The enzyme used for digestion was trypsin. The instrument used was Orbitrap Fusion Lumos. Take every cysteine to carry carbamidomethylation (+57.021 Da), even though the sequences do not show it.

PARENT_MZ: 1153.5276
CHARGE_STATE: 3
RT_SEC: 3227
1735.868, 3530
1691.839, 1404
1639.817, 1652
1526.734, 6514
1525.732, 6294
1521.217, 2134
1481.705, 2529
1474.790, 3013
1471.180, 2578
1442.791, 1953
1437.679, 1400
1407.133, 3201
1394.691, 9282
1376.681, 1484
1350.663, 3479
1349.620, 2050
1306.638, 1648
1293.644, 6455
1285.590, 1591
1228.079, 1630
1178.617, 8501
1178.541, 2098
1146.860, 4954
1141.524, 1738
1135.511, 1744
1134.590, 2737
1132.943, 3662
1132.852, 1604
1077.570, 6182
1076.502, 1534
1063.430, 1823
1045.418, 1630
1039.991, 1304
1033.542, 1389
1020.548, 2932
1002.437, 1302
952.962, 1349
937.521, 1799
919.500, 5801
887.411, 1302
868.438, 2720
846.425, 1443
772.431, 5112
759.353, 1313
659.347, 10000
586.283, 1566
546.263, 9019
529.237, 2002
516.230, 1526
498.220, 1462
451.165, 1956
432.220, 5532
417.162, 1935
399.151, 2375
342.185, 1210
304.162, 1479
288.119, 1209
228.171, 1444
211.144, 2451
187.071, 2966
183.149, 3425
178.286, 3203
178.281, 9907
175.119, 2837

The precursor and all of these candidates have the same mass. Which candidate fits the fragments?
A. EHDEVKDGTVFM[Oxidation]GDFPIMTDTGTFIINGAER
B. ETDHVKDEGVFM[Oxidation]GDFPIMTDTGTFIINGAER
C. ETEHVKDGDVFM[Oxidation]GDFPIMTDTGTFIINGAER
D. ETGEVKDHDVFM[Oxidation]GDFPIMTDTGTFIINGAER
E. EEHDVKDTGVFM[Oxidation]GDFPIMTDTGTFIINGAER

Choice D, ETGEVKDHDVFM[Oxidation]GDFPIMTDTGTFIINGAER. Series b and y, matched ions: 15 for A, 15 for B, 16 for C, 19 for D and 15 for E.

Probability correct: 99%
Peak identities: y6 659.35, y13 1394.69, y5 546.26, y11 1178.62, y14 iso1 1526.73, y12 1293.64, y14 1525.73, y10 1077.57, y8 919.50, y4 432.22, y7 772.43, y16 1735.87, internal PI-CO 183.15, internal GE 187.07, y9 1020.55, y1 175.12, y16^2 868.44, internal PI 211.14, b4-H2O 399.15, y5-NH3 529.24, b4 417.16, b5 516.23, y13-H2O 1376.68, y2 304.16, b5-H2O 498.22, internal VK 228.17, b7 759.35, internal PIM 342.19, b3 288.12